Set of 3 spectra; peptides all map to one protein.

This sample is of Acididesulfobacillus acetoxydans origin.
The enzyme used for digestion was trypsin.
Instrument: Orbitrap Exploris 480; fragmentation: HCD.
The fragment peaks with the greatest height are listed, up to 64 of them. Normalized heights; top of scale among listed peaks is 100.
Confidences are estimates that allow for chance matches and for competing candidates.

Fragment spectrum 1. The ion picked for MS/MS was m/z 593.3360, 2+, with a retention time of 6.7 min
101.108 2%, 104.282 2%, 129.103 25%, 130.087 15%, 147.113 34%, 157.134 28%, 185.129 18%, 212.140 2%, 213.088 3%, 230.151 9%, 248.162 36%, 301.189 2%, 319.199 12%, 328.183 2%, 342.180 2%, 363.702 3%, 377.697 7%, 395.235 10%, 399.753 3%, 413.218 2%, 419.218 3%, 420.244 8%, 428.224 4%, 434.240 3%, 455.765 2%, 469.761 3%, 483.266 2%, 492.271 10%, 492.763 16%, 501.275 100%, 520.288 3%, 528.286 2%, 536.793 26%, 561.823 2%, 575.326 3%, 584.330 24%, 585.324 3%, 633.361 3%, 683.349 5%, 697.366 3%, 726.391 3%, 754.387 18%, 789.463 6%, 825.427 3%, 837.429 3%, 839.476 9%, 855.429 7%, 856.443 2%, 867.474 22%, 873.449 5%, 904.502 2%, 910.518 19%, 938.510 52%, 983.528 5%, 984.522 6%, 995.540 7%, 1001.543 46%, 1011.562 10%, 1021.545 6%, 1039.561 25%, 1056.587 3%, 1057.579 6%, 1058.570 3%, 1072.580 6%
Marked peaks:
y1: 147.11
y2: 248.16
y3: 319.20
y7: 633.36
y8: 789.46
y8++: 395.24
y10: 1001.54
y10++: 501.28
y11: 1072.58
y11++: 536.79
b2: 185.13
b7: 697.37
b8: 754.39
b8++: 377.70
b9: 867.47
b9++: 434.24
b10: 938.51
b10++: 469.76
b11: 1039.56
b11++: 520.29
y1-H2O: 129.10
y1-NH3: 130.09
y2-H2O: 230.15
y3-H2O: 301.19
y10-H2O: 983.53
y10-NH3: 984.52
y10-H2O++: 492.27
y10-NH3++: 492.76
y11-NH3++: 528.29
b11-H2O: 1021.55
a2: 157.13
a8: 726.39
a9: 839.48
a10: 910.52
a11: 1011.56
precursor-H2O++: 584.33
internal PD: 213.09
imm. K: 101.11
Candidate sequences:
1. LAPDRGSGLATK (prob. 0.99)

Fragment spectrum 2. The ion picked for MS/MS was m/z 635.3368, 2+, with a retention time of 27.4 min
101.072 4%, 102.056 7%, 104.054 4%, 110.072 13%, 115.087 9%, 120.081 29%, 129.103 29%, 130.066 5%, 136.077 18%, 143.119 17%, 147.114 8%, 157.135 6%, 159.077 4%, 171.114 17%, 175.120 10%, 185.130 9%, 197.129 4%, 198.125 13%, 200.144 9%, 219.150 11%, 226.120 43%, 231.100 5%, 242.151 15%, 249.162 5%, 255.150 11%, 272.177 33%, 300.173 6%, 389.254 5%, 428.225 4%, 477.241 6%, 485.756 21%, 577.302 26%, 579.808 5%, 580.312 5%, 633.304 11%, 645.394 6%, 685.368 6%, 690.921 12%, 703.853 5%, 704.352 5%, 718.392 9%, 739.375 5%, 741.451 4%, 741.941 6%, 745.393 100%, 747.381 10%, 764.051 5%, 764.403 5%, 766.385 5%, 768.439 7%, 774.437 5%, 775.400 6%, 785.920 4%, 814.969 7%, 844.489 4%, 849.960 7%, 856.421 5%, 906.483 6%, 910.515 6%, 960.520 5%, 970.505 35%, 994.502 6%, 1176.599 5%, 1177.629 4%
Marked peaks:
y1: 147.11
y5: 577.30
y7: 745.39
y9: 970.51
y9++: 485.76
b2: 300.17
y1-H2O: 129.10
y8-NH3: 856.42
y8-H2O++: 428.23
y9-NH3++: 477.24
a2: 272.18
imm. Q: 101.07
imm. E: 102.06
imm. F: 120.08
Candidate sequences:
1. WLPQPAPFGEK (prob. 0.99)

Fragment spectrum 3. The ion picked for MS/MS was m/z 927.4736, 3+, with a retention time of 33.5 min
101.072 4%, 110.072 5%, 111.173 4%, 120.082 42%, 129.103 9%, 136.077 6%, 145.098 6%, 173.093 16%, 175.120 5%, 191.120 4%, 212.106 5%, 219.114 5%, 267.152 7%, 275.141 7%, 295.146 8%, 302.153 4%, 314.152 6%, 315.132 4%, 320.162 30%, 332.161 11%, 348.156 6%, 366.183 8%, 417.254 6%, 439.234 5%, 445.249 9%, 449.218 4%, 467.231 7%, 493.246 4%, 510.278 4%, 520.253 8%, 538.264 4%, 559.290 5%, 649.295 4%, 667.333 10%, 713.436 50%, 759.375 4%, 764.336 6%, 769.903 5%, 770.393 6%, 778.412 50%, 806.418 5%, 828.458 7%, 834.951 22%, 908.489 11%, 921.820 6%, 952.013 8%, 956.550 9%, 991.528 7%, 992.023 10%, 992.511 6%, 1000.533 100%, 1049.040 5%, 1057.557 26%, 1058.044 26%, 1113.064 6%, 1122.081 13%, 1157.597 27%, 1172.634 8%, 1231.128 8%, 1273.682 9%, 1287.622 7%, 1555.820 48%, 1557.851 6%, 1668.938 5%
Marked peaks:
y1: 175.12
y6: 713.44
y7: 828.46
y8: 956.55
y10: 1172.63
y11: 1273.68
y14: 1555.82
y14++: 778.41
y15++: 834.95
y16++: 908.49
y17++: 952.01
y18++: 1000.53
y19++: 1057.56
y20++: 1122.08
y21++: 1157.60
y22++: 1231.13
b2: 173.09
b3: 320.16
b4: 467.23
b5: 538.26
y14-NH3++: 769.90
y18-H2O++: 991.53
y18-NH3++: 992.02
y19-NH3++: 1049.04
y20-H2O++: 1113.06
b3-H2O: 302.15
b4-H2O: 449.22
b5-H2O: 520.25
b6-H2O: 649.30
b7-NH3: 764.34
a2: 145.10
a4: 439.23
a5: 510.28
internal AF-CO: 191.12
internal NP: 212.11
internal AF: 219.11
internal FF-CO: 267.15
internal FF: 295.15
internal PSF-H2O: 314.15
internal AEN: 315.13
internal PSF: 332.16
internal FAE: 348.16
internal AFF: 366.18
internal PSFL: 445.25
imm. F: 120.08
Candidate sequences:
1. TAFFAENPSFLPNATTDKDPTLNLR (prob. 0.99)

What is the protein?
CRISPR-associated protein, Cmr3 (DEACI_0432, A0A8S0Y4A1).

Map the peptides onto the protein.
TAFFAENPSFLPNATTDKDPTLNLR (44-68), LAPDRGSGLATK (191-202), WLPQPAPFGEK (239-249).

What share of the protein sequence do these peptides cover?
The peptides cover 48 of the 361 residues, i.e. 13%.